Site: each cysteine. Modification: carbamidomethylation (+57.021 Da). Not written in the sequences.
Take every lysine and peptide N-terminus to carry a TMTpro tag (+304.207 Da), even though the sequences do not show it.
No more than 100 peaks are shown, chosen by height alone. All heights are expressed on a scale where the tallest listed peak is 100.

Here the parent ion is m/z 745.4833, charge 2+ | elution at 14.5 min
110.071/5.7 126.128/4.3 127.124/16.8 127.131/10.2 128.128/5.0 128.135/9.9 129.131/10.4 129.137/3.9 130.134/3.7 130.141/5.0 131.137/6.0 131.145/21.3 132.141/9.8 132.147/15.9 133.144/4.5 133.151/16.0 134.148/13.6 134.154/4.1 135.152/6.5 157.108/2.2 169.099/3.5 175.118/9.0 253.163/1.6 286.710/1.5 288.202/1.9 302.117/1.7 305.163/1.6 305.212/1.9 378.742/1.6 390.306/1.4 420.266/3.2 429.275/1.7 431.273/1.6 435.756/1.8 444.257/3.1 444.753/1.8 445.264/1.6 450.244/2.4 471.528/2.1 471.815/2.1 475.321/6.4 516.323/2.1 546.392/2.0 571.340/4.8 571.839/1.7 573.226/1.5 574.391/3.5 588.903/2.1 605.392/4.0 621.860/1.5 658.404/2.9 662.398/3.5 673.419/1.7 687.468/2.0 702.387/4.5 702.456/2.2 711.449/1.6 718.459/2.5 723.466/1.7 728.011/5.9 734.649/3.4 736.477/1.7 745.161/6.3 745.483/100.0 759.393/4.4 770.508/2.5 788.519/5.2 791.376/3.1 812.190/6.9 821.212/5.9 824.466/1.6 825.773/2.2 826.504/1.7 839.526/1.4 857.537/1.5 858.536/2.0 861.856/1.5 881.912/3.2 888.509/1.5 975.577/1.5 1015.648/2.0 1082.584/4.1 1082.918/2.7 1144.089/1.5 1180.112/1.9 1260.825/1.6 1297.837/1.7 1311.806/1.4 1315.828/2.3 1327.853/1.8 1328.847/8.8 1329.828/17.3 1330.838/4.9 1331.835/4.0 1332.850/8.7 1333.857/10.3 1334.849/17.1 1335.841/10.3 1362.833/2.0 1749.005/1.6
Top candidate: GLVLTSILTLR
Confidence in the match: 0.99
Molecular formula: C62[13C]7H125N15[15N]2O18
Precursor error: -2.9 ppm
Explained intensity: 58%
Bonds covered: 6 of 10
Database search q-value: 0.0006
Source protein: Myelin-associated glycoprotein (MAG, P20916)
Position in protein: 467-477
Taxon: Homo sapiens
Specificity: one end was not made by the enzyme
Order not fixed by the main ion series: G1-L2, S6-T9
Peak identities: reporter (126.128), reporter (127.124), reporter (127.131), reporter (128.128), reporter (128.135), reporter (129.131), reporter (129.137), reporter (130.134), reporter (130.141), reporter (131.137), reporter (131.145), reporter (132.141), reporter (132.147), reporter (133.144), reporter (133.151), reporter (134.148), reporter (134.154), reporter (135.152), y(1)-18 (157.108), y(1) (175.118), y(2) (288.202), tag ion (305.212), b(2) (475.321), a(3) (546.392), b(3) (574.391), b(4) (687.468), y(6) (702.456), parent-18^2 (736.477), parent^2 (745.483), b(5)-18 (770.508), b(5) (788.519), b(6)-18 (857.537), y(9) (1015.648), b(10)-18 (1297.837), b(10) (1315.828)

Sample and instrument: Species sampled: Homo sapiens. Recorded for this sample: run type: fraction series; material: spinal cord tissue; extract: high-pH reversed-phase peptide fraction; fraction: 56. enzyme=trypsin. Fragmentation was carried out by HCD, with Orbitrap Astral as the instrument.